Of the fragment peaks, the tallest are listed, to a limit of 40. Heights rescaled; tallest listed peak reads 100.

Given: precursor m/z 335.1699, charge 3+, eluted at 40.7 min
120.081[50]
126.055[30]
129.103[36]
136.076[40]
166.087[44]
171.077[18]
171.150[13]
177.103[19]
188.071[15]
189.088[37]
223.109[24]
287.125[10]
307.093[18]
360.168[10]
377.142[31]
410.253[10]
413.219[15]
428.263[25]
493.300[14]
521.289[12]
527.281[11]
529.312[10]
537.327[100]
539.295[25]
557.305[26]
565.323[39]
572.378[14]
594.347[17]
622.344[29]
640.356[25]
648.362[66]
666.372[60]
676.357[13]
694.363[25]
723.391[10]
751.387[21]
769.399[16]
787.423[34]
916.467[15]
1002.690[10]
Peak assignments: 120.081 = imm F; 166.087 = y1+; 189.088 = a2+; 223.109 = y2+; 360.168 = y3+; 428.263 = int GRIT; 787.423 = y7+; 916.467 = y8+
Peptide call: SEGRITHGF
Reliability: 0.99
Modified residues: none
Calculated monoisotopic mass: 1002.4883 Da
Mass error: -0.4 ppm
Backbone bonds with an ion: 5 of 8
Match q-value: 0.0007
From protein: CCR4-NOT transcription complex subunit 6-like (CNOT6L, Q96LI5)
Observed mass: 1002.488 Da

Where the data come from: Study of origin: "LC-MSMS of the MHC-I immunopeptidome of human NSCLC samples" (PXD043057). The sample under study is from Homo sapiens. Frozen tumor tissue homogenized in CHAPS lysis buffer; MHC I complexes immunoprecipitated with W6/32 antibody beads, acid-eluted, peptides desalted on C18 stage tips; label-free nanoLC-MS/MS (C18, positive mode) on Q Exactive HF or Orbitrap Exploris 480. Experimental condition: material: lung tumor tissue; clinical group: non-small cell lung carcinoma; extract: MHC class I immunoprecipitation (W6/32), eluted peptides. Digestion protocol: none (no protease).